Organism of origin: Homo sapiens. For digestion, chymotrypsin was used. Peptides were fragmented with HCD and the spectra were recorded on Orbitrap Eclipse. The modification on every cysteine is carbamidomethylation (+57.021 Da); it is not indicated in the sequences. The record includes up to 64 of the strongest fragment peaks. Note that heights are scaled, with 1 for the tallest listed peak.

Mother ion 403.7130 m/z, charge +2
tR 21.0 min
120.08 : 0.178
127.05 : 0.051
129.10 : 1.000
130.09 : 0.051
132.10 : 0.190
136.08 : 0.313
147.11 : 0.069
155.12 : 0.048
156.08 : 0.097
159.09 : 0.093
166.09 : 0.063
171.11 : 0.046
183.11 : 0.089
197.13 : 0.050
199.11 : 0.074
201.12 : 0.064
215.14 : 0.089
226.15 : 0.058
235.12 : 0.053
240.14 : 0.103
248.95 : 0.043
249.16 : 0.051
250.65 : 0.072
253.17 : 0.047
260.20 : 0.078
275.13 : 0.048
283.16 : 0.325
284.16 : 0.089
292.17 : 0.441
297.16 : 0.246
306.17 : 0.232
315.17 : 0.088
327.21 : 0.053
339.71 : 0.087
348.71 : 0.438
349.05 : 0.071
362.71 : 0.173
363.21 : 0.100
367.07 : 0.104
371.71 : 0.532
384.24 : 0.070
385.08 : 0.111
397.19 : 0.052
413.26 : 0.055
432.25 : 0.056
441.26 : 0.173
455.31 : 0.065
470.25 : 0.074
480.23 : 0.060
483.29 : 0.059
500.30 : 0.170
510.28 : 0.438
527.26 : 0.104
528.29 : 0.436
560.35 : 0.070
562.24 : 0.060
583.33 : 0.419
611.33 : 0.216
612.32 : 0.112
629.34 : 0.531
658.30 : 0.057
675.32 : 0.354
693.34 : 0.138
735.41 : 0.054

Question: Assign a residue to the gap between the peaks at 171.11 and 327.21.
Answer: The gap amounts to 156.10; the matching residue is arginine (R) at residue mass 156.10.

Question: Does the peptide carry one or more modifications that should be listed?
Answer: Yes, it bears oxidation on M7.

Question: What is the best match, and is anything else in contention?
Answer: LGRGGSM[+15.9949]L
Posterior probability: 99%

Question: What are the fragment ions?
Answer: 132.10 = y1, 693.34 = y7, 171.11 = b2, 327.21 = b3, 384.24 = b4, 441.26 = b5, 528.29 = b6, 675.32 = b7, 215.14 = y2-CH4SO, 629.34 = y7-CH4SO, 510.28 = b6-H2O, 611.33 = b7-CH4SO, 658.30 = b7-NH3, 413.26 = a5, 500.30 = a6, 371.71 = prec-CH4SO++

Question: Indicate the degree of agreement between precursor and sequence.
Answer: Error in ppm: -0.2 (calculated m/z 403.7131).